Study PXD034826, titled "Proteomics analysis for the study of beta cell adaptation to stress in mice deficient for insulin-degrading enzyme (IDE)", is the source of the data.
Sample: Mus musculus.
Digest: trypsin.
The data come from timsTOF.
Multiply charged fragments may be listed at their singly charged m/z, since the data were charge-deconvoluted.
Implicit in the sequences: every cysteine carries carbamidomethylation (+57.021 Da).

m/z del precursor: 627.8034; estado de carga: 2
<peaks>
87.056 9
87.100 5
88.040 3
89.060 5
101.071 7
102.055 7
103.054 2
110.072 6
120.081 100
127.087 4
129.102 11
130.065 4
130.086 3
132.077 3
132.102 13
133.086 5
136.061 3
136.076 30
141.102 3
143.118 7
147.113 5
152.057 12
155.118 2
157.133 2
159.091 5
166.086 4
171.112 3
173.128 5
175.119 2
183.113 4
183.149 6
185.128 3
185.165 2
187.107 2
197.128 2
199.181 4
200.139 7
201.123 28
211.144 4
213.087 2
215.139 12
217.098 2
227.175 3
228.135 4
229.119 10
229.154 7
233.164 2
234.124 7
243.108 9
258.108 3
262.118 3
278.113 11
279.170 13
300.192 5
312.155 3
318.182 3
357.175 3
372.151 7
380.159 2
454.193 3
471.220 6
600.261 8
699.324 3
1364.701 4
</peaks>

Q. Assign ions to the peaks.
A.
- y1 +L, 132.102
- y2 +F, 279.170
- b2 +DI, 229.119
- b4 +NQ, 471.220
- b5 +E, 600.261
- b6 +V, 699.324
- b4-NH3, 454.193
- a1, 88.040
- a2, 201.123
- int. IN-CO, 200.139
- int. IN, 228.135
- int. NF-CO, 234.124
- int. NQ, 243.108
- int. QE, 258.108
- int. NF, 262.118
- int. YN, 278.113
- int. QEV, 357.175
- int. NQE, 372.151
- immonium N, 87.056
- immonium Q, 101.071
- immonium E, 102.055
- immonium F, 120.081
- immonium Y, 136.076

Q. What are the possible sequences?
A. DINQEVYNFL
Estimated probability: 0.99